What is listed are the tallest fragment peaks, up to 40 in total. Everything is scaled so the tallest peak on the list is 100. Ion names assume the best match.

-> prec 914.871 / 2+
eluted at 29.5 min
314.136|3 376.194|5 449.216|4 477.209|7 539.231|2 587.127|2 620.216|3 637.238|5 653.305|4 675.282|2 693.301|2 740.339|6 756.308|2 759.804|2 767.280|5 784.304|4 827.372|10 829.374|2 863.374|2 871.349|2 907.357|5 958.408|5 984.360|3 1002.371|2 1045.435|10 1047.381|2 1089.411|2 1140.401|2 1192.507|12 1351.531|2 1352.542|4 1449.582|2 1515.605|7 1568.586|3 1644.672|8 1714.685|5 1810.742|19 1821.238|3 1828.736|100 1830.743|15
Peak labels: 376.194 = y3; 653.305 = y5; 740.339 = y6; 827.372 = y7; 958.408 = y8; 1045.435 = y9; 1192.507 = y10; 1352.542 = y11; 1515.605 = y12; 1714.685 = y15; 477.209 = b5; 637.238 = b6; 784.304 = b7; 871.349 = b8; 1002.371 = b9; 1089.411 = b10; 620.216 = b6-NH3; 767.280 = b7-NH3; 984.360 = b9-H2O; 449.216 = a5; 1828.736 = precursor
Possible peptides:
1. NAGAYC(+57.02)FSMSSNYNSR [99%]
PTMs: carbamidomethylation on C6; Elemental formula: C75H109N23O27S2; Calculated monoisotopic mass: 1827.7305 Da; Share of listed intensity explained: 72%; Taxon: Flavobacterium johnsoniae

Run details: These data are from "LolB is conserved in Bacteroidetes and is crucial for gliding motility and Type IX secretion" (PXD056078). Sample species: Flavobacterium johnsoniae. Proteins were proteolysed with trypsin. The instrument was timsTOF Pro.